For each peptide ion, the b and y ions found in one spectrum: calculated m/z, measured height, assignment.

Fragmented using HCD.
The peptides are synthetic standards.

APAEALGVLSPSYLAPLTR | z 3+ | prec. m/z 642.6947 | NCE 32
169.097 Th, 74 = b2+
175.119 Th, 18 = y1+
240.134 Th, 30 = b3+
243.655 Th, 152 = y4++
276.167 Th, 18 = y2+
279.174 Th, 26 = y5++
369.177 Th, 184 = b4+
389.251 Th, 54 = y3+
440.214 Th, 92 = b5+
486.303 Th, 999 = y4+
509.290 Th, 258 = y9++
552.806 Th, 37 = y10++
553.298 Th, 134 = b6+
557.341 Th, 814 = y5+
610.320 Th, 203 = b7+
670.425 Th, 475 = y6+
709.388 Th, 471 = b8+
822.472 Th, 228 = b9+
833.488 Th, 259 = y7+
909.504 Th, 160 = b10+
920.520 Th, 267 = y8+
1017.573 Th, 382 = y9+
1093.589 Th, 60 = b12+
1104.605 Th, 92 = y10+
1217.689 Th, 12 = y11+
1256.652 Th, 54 = b13+

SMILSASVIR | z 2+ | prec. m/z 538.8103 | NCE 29
175.119 Th, 57 = y1+
219.080 Th, 634 = b2+
288.203 Th, 24 = y2+
332.164 Th, 368 = b3+
373.232 Th, 10 = y7++
387.271 Th, 32 = y3+
429.774 Th, 10 = y8++
445.248 Th, 34 = b4+
474.303 Th, 128 = y4+
532.280 Th, 10 = b5+
545.341 Th, 230 = y5+
632.373 Th, 999 = y6+
745.457 Th, 978 = y7+
858.541 Th, 497 = y8+

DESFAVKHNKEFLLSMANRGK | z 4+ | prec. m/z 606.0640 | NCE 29
147.113 Th, 555 = y1+
245.077 Th, 639 = b2+
332.109 Th, 162 = b3+
338.682 Th, 105 = y6++
382.198 Th, 113 = y7++
474.278 Th, 187 = y4+
545.315 Th, 629 = y5+
548.959 Th, 65 = y14+++
568.816 Th, 59 = y10++
591.658 Th, 115 = y15+++
624.681 Th, 217 = y16+++
633.337 Th, 170 = y11++
648.360 Th, 462 = y17+++
676.356 Th, 320 = y6+
697.382 Th, 443 = y18+++
697.385 Th, 443 = y12++
726.393 Th, 999 = y19+++
763.388 Th, 561 = y7+
769.407 Th, 138 = y20+++
773.388 Th, 246 = b13++
822.936 Th, 155 = y14++
873.446 Th, 100 = b15++
876.472 Th, 170 = y8+

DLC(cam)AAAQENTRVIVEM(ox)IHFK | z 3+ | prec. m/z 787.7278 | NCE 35
147.113 Th, 849 = y1+
229.118 Th, 932 = b2+
294.181 Th, 563 = y2+
389.149 Th, 999 = b3+
431.240 Th, 560 = y3+
460.186 Th, 293 = b4+
531.223 Th, 203 = b5+
544.324 Th, 138 = y4+
691.360 Th, 141 = y5+
751.911 Th, 171 = y12++
816.432 Th, 272 = y13++
880.462 Th, 361 = y14++
915.980 Th, 819 = y15++
951.499 Th, 944 = y16++
987.017 Th, 730 = y17++
1067.033 Th, 310 = y18++

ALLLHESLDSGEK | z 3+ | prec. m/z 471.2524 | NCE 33
147.113 Th, 214 = y1+
185.128 Th, 334 = b2+
274.681 Th, 14 = b5++
276.155 Th, 36 = y2+
298.213 Th, 22 = b3+
333.177 Th, 75 = y3+
420.209 Th, 344 = y4+
501.230 Th, 999 = y9++
535.236 Th, 137 = y5+
557.772 Th, 284 = y10++
614.314 Th, 270 = y11++
648.320 Th, 60 = y6+
735.352 Th, 279 = y7+
764.430 Th, 20 = b7+
864.395 Th, 350 = y8+
1001.453 Th, 192 = y9+
1114.537 Th, 50 = y10+

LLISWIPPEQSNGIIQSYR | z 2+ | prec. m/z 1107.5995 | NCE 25
175.119 Th, 12 = y1+
227.175 Th, 28 = b2+
340.259 Th, 29 = b3+
425.214 Th, 7 = y3+
427.292 Th, 33 = b4+
553.273 Th, 33 = y4+
613.371 Th, 352 = b5+
666.357 Th, 22 = y5+
726.455 Th, 220 = b6+
744.876 Th, 580 = y13++
801.418 Th, 41 = y14++
1037.537 Th, 21 = y9+
1165.596 Th, 9 = y10+
1391.691 Th, 41 = y12+
1488.744 Th, 999 = y13+
1601.828 Th, 64 = y14+

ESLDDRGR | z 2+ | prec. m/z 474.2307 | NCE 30
175.119 Th, 290 = y1+
232.140 Th, 81 = y2+
252.138 Th, 999 = y4++
309.651 Th, 69 = y5++
366.193 Th, 60 = y6++
388.242 Th, 79 = y3+
409.709 Th, 546 = y7++
773.342 Th, 80 = b7+